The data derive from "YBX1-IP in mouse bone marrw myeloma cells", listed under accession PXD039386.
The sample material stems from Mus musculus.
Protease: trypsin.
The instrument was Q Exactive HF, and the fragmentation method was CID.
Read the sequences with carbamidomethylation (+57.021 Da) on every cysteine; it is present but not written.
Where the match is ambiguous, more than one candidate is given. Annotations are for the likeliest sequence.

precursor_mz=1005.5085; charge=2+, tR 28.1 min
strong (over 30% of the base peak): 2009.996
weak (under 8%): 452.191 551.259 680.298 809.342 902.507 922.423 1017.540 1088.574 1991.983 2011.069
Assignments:
902.507	y7+
1017.540	y8+
1088.574	y9+
452.191	b4+
551.259	b5+
680.298	b6+
809.342	b7+
922.423	b8+
2009.996	p+
First choice: (fo)-HSQAVEELADQLEQTKR - 0.20 or HS(fo)QAVEELADQLEQTKR - 0.15
These differ only in where the modification sits.
Observed mass: 2009.002 Da